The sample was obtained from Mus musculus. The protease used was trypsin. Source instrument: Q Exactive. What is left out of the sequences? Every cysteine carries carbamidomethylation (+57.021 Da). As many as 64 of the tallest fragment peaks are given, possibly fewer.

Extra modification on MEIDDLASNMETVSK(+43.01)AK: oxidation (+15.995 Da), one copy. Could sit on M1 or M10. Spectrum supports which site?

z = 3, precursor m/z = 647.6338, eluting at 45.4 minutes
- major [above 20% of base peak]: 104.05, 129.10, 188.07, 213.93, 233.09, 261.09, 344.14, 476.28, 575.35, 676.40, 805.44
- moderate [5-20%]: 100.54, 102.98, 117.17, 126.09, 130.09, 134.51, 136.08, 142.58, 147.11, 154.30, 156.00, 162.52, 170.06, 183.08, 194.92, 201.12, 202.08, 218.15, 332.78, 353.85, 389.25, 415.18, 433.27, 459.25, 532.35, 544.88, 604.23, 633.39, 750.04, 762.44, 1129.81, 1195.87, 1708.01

Modified at M10: MEIDDLASNM(+15.99)ETVSK(+43.01)AK. For b2 at 261.09 and b5 at 604.23, M10 gives a match and placement on M1 gives none.

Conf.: 90%
Fragment assignments: 104.05: imm M | 129.10: y1-H2O | 130.09: y1-NH3 | 147.11: y1 | 201.12: y2-NH3 | 202.08: internal SN | 218.15: y2 | 233.09: a2 | 261.09: b2 | 344.14: internal IDD | 389.25: y3 | 415.18: internal DDLA | 459.25: y4-NH3 | 476.28: y4 | 575.35: y5 | 604.23: b5 | 676.40: y6 | 805.44: y7